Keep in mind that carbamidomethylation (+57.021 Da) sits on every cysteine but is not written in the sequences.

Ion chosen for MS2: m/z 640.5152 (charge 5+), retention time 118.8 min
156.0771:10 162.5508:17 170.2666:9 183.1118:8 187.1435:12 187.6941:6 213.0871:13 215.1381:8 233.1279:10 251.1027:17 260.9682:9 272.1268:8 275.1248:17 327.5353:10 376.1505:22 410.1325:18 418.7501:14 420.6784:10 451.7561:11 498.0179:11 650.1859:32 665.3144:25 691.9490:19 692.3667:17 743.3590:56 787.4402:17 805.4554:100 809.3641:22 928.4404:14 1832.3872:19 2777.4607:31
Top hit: KHTLPDLPYDYGALEPHICAEIMQLHH - good, 90%
Mods: only the fixed ones
Error: -1.0 ppm
Bonds covered: 7 of 26
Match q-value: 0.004
Neutral mass: 3197.540 Da
Order taken from the database: K1-D6, Y9-Y11, G12-E15, P16-I22, M23-H26
Explained peaks: y1 (156.0771); int. TL-CO (187.1435); int. PD (213.0871); int. TL (215.1381); y2-H2O (275.1248); int. PYD (376.1505); b8++ (451.7561); y5 (665.3144); b6 (692.3667); y12++ (743.3590); b7-H2O (787.4402); b7 (805.4554); y16++ (928.4404)

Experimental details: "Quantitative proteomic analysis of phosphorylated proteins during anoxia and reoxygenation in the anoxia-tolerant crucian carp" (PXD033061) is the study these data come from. The sample under study is from Carassius carassius. The sample: material: brain; extract: phosphopeptides (TiO2 enrichment). Enzyme: trypsin. Data acquired on Q Exactive.